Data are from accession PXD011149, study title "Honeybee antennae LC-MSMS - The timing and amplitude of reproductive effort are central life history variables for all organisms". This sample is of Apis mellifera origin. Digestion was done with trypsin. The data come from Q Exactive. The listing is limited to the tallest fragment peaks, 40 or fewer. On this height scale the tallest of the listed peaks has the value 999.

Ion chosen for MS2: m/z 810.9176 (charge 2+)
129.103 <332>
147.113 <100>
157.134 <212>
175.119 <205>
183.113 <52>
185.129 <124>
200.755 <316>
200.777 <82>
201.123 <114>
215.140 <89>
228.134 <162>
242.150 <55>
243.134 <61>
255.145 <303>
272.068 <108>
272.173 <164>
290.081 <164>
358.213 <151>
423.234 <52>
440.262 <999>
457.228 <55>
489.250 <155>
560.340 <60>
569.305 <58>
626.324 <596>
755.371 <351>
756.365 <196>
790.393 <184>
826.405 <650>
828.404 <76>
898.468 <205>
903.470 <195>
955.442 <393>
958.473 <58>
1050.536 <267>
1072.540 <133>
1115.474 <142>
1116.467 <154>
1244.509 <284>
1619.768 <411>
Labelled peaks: 129.103 (y1-H2O); 147.113 (y1); 157.134 (a2); 185.129 (b2); 242.150 (b3); 560.340 (y5); 790.393 (y7); 903.470 (y8); 1050.536 (y9)
Peptide: ALGNSQFLDDATLQK
Confidence: probable, 90%
PTMs: none; Molecular formula: C70H113N19O25; Calculated monoisotopic mass: 1619.8155 Da; Mass error: +3.2 ppm; Share of listed intensity explained: 18%; Bond coverage: 7 of 14; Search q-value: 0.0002; Organism: Apis mellifera; Residues the ladder does not order: A1-L2, N4-Q6, A11-Q14
Looks chimeric with: INENDKPFLIEC[Carbamidomethyl]EAEGEPAPR, 3+, precursor 810.05. Ions: 175.119 (y1); 228.134 (b2); 272.173 (y2); 440.262 (y4); 569.305 (y5); 626.324 (y6); 755.371 (y7); 826.405 (y8); 955.442 (y9); 1115.474 (y10)